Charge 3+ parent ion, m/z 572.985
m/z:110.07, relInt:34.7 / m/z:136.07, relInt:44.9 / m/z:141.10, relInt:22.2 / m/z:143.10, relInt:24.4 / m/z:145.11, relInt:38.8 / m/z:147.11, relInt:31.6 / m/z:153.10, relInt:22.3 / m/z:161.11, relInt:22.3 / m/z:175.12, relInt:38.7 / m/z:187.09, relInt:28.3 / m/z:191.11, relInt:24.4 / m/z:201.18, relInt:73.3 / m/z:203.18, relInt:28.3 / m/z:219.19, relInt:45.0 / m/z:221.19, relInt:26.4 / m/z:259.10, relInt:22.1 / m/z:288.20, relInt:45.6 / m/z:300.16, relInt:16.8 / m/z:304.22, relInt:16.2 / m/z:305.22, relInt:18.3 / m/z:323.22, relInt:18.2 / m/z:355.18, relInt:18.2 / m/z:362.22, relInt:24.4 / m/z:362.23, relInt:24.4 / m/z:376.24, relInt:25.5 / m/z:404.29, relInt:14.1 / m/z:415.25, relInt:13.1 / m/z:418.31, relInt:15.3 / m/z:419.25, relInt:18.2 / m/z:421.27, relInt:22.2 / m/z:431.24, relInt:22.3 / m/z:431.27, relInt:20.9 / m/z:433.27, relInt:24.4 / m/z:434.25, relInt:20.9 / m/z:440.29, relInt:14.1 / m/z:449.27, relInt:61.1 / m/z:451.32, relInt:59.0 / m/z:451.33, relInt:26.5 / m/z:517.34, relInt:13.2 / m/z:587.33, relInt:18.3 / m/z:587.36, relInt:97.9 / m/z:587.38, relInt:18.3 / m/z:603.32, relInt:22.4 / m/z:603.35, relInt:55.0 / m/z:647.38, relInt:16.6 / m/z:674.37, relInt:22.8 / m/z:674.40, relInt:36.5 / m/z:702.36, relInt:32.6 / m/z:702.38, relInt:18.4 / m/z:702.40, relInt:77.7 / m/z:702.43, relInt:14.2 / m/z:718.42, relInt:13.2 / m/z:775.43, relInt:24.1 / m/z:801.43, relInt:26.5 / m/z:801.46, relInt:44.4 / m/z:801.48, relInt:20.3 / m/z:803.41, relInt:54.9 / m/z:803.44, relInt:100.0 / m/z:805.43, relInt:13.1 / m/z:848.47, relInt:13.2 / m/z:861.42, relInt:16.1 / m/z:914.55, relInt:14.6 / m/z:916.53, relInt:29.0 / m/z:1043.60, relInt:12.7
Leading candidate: (+304.21)-GSPGAELVDGLEIR (confident, 99%)
Elemental formula: C67[13C]7H125N20[15N]O25 | Cleavages seen: 10 of 13 | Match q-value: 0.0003 | Residues the ladder does not order: P3-G4, G10-E12
Annotated peaks: 175.12 (y1), 288.20 (y2), 300.16 (int(GLE)), 362.23 (b1), 421.27 (a2), 449.27 (b2), 587.36 (y5), 603.35 (b4), 674.37 (b5), 702.38 (y6), 775.43 (a6), 801.46 (y7), 803.41 (b6)

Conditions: Sample origin: Arachis hypogaea. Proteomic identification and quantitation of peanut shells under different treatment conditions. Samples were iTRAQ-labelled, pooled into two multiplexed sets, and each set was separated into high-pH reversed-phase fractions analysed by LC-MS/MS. Proteins were digested with trypsin. MS used: TripleTOF 5600.